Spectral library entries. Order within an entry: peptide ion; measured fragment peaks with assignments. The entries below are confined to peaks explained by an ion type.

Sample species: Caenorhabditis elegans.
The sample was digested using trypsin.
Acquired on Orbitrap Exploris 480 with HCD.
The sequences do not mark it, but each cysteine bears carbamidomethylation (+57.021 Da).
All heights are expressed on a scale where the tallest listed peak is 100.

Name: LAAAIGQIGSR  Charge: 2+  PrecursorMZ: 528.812
(617.333 100) "y6",
(730.416 53) "y7",
(185.127 52) "b2",
(872.489 51) "y9",
(256.164 43) "b3",
(157.133 35) "a2",
(801.456 34) "y8",
(327.201 25) "b4",
(943.525 16) "y10",
(299.207 12) "a4",
(319.170 11) "y3",
(432.255 10) "y4",
(560.313 9) "y5",
(214.118 9) "int(AAA)",
(143.080 6) "int(AA)",
(175.118 5) "y1",
(365.713 5) "y7++",
(600.308 4) "y6-NH3",
(412.291 3) "a5",
(440.289 3) "b5",
(242.150 2) "int(QI)",
(299.169 2) "int(IGQ)",
(519.798 2) "parent-H2O++",
(415.228 2) "y4-NH3",
(313.184 2) "int(AAIG)"
Probability correct: 0.99

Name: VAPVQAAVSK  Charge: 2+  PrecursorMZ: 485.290
(400.235 100) "y8++",
(603.342 45) "y6",
(169.133 42) "int(PV-CO)",
(799.466 37) "y8",
(143.117 29) "a2",
(171.112 24) "b2",
(702.409 20) "y7",
(197.127 18) "int(PV)",
(129.102 13) "y1-H2O",
(467.262 13) "int(PVQAA)",
(234.144 11) "y2",
(475.287 10) "y5",
(325.186 10) "int(PVQ)",
(147.112 10) "y1",
(435.754 8) "y9++",
(566.327 8) "b6",
(586.321 8) "y6-NH3",
(396.224 5) "int(APVQ)",
(130.086 4) "y1-NH3",
(404.254 4) "y4",
(870.497 4) "y9",
(585.328 4) "y6-H2O",
(141.102 4) "int(AP-CO)",
(271.139 3) "int(QAA)",
(169.097 3) "int(AP)",
(370.208 3) "int(VQAA)"
Probability correct: 0.99